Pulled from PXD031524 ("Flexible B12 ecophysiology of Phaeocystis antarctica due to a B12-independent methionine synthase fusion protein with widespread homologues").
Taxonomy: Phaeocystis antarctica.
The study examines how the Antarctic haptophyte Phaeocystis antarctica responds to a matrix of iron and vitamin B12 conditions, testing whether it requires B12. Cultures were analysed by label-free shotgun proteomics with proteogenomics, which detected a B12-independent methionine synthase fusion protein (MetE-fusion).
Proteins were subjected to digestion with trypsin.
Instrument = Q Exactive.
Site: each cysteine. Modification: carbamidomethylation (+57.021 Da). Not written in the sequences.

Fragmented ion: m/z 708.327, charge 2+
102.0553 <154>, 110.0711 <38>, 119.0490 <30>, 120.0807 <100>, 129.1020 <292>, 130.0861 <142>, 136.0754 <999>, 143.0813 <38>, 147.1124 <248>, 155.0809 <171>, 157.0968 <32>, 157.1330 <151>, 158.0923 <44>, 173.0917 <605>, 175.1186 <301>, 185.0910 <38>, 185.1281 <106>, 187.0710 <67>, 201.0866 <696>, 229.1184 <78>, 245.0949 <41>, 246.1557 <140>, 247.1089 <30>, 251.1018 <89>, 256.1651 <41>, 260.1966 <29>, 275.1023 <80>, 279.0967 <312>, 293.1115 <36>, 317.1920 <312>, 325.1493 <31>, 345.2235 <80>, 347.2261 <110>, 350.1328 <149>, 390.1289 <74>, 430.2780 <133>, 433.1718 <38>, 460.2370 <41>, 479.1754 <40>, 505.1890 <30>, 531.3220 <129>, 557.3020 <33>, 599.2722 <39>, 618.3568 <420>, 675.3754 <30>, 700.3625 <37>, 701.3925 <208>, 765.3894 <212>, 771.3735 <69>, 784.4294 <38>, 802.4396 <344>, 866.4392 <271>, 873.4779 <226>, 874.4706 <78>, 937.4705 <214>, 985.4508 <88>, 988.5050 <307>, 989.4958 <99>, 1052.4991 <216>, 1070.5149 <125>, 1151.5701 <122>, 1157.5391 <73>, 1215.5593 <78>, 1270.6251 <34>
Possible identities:
1. AEYDATM[+15.9949]STIAAR (very high, 99%)
Modifications: oxidation on M7; Chemical formula: C58H94N16O23S; Theoretical neutral mass: 1414.6398 Da; Matched intensity: 76%; Backbone bonds with an ion: 11 of 12; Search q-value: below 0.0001; Protein: Aspartate/glutamate/uridylate kinase domain-containing protein (PANT1444_LOCUS11974, A0A7S0EQS7); Taxon: Phaeocystis antarctica; Precursor neutral mass: 1414.639 Da
Identified fragments: immonium E at 102.0553, immonium Y at 136.0754, AA internal at 143.0813, IA-CO internal at 157.1330, y1-NH3 at 158.0923, a2 at 173.0917, y1 at 175.1186, IA internal at 185.1281, DA internal at 187.0710, b2 at 201.0866, y2 at 246.1557, YD-CO internal at 251.1018, IAA internal at 256.1651, EY-H2O internal at 275.1023, YD internal at 279.0967, EY internal at 293.1115, y3 at 317.1920, YDA internal at 350.1328, y4 at 430.2780, y9-H2O^2 at 460.2370, b4 at 479.1754, y5 at 531.3220, y11-H2O^2 at 599.2722, y6 at 618.3568, y7-CH4SO at 701.3925, y7 at 765.3894, y8-CH4SO at 802.4396, y8 at 866.4392, y9-CH4SO at 873.4779, y9 at 937.4705, y10-CH4SO at 988.5050, y10 at 1052.4991, y11-CH4SO at 1151.5701, y11 at 1215.5593